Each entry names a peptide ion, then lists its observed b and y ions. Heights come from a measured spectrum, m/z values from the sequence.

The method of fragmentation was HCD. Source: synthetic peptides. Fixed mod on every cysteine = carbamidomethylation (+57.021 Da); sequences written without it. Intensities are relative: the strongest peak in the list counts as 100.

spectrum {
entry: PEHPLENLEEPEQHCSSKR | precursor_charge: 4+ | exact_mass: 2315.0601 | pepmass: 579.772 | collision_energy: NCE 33
175.119   15 y1, 227.103   9 b2, 287.653   2 b5(2+), 303.214   1 y2, 352.174   11 b6(2+), 364.162   21 b3, 376.845   13 y9(3+), 387.687   7 y6(2+), 390.246   2 y3, 409.196   28 b7(2+)
461.214   5 b4, 465.738   10 b8(2+), 477.278   8 y4, 516.238   10 y8(2+), 530.259   6 b9(2+), 564.764   100 y9(2+), 574.298   12 b5, 629.286   17 y10(2+), 637.309   19 y5, 651.643   2 y16(3+)
693.807   26 y11(2+), 697.329   1 y17(3+), 703.341   15 b6, 750.349   14 y12(2+), 774.368   18 y6, 807.370   6 y13(2+), 817.384   38 b7, 871.892   1 y14(2+), 902.426   10 y7, 930.468   9 b8
1031.469   2 y8, 1059.510   2 b9, 1128.521   12 y9
}

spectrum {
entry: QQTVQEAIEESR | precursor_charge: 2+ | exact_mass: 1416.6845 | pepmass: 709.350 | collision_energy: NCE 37
175.119   23 y1, 257.124   18 b2, 262.151   56 y2, 358.172   6 b3, 391.194   26 y3, 520.236   33 y4, 633.320   27 y5, 704.357   67 y6, 833.400   60 y7, 961.458   100 y8
1060.527   46 y9, 1161.575   78 y10, 1289.633   3 y11
}

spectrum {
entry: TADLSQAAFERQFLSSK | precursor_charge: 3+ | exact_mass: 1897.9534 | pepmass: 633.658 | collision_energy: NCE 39
147.113   43 y1, 173.092   96 b2, 234.145   50 y2, 288.119   100 b3, 291.168   1 y5(2+), 321.177   59 y3, 355.198   3 y6(2+), 401.203   2 b4, 434.261   17 y4, 488.235   3 b5
571.304   5 y9(2+), 581.329   7 y5, 606.822   7 y10(2+), 616.294   3 b6, 642.341   14 y11(2+), 687.331   1 b7, 706.370   7 y12(2+), 709.388   4 y6, 749.886   24 y13(2+), 806.428   6 y14(2+)
863.942   7 y15(2+), 865.489   14 y7, 899.460   2 y16(2+), 994.532   11 y8, 1141.600   22 y9, 1212.637   34 y10, 1283.674   34 y11, 1411.733   5 y12, 1498.765   6 y13
}

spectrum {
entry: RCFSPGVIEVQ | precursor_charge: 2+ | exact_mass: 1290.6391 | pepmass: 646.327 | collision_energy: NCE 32
147.076   86 y1, 246.145   50 y2, 317.139   1 b2, 353.160   4 b6(2+), 375.187   3 y3, 402.695   23 b7(2+), 459.237   16 b8(2+), 464.207   4 b3, 488.271   3 y4, 523.758   8 b9(2+)
551.240   17 b4, 705.314   28 b6, 741.414   3 y7, 804.382   100 b7, 917.466   33 b8, 1046.509   90 b9, 1145.577   19 b10
}

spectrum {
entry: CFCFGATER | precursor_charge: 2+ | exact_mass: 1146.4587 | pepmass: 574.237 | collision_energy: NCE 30
175.119   15 y1, 304.162   1 y2, 308.106   29 b2, 405.209   7 y3, 420.687   4 y7(2+), 468.137   24 b3, 476.246   6 y4, 533.268   54 y5, 680.336   59 y6, 840.367   100 y7
987.435   10 y8
}

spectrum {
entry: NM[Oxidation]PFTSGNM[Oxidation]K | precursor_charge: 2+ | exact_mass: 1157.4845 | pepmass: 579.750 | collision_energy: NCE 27
147.113   1 y1, 262.086   55 b2, 408.191   1 y3, 449.210   16 y8(2+), 465.213   3 y4, 506.207   1 b4, 522.728   5 y9(2+), 552.245   7 y5, 653.292   10 y6, 751.308   1 b7
800.361   5 y7, 897.413   100 y8
}

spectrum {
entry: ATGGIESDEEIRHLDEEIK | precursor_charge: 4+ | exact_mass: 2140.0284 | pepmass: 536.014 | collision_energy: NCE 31
147.113   17 y1, 173.092   30 b2, 260.197   23 y2, 287.135   3 b4, 389.239   2 y3, 470.912   2 y11(3+), 509.255   3 y12(3+), 518.282   14 y4, 520.280   4 y8(2+), 538.265   4 y13(3+)
576.822   7 y9(2+), 581.279   6 y14(3+), 618.974   6 y15(3+), 633.309   7 y5, 637.981   6 y16(3+), 641.344   10 y10(2+), 656.988   9 y17(3+), 690.671   2 y18(3+), 705.865   17 y11(2+), 746.393   4 y6
763.378   20 y12(2+), 806.894   77 y13(2+), 812.384   1 b15(2+), 871.416   100 y14(2+), 883.452   2 y7, 927.958   4 y15(2+), 956.468   6 y16(2+), 984.979   3 y17(2+)
}